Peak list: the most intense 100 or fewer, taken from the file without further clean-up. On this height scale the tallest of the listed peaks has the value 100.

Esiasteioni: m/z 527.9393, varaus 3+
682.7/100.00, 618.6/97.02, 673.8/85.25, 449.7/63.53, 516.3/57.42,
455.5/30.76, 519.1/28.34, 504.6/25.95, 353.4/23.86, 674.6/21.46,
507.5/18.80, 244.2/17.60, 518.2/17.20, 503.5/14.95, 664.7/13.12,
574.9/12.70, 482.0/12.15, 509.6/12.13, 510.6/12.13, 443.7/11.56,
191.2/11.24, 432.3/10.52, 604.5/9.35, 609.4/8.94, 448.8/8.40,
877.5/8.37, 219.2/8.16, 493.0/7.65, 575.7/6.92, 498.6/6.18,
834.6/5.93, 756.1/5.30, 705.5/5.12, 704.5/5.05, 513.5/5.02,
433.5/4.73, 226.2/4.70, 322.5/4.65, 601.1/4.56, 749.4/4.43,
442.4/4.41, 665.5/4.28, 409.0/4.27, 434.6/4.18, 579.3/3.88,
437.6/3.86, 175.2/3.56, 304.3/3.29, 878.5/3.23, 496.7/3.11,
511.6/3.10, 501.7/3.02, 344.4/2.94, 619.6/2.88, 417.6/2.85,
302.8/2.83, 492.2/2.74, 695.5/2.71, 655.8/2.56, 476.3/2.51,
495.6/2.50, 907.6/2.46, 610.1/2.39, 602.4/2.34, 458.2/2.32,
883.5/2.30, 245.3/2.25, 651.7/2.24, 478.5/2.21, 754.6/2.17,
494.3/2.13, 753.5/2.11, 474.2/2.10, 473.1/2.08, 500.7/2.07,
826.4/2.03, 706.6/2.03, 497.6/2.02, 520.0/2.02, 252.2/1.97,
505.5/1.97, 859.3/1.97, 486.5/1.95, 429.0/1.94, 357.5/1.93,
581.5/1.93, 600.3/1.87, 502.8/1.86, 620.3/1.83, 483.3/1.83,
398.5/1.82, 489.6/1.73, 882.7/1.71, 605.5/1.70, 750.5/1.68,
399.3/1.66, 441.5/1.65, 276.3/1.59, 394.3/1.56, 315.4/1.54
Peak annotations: y1 +R = 175.2, y2 +E = 304.3, y3 +K = 432.3, y4 +A = 503.5, y5 +T = 604.5, y6 +T = 705.5, y6^2+ = 353.4, y7 +E = 834.6, y8^2+ +K = 482.0, y9^2+ +W = 574.9, y10^2+ +S = 618.6, y11^2+ +Q = 682.7, y11^3+ = 455.5, y12^2+ +F = 756.1, y12^3+ = 504.6, b2 +AF = 219.2, b7 = 877.5, a2 = 191.2, y5 iso1 = 605.5, y6 iso1 = 706.6, b7 iso1 = 878.5
Ranked matches: {"AFQSWKETTAKER": 0.99}
Calculated mass: 1580.7947 Da | Intensity explained: 41% | Neutral mass: 1580.796 Da

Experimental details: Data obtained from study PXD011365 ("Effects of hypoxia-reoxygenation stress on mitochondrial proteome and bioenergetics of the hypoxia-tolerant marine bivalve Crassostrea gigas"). Species sampled: Magallana gigas. The sample: material: gill mitochondria. Proteins were subjected to digestion with trypsin. Spectra were acquired by CID fragmentation. Expect fragment mass errors of up to 0.5 m/z.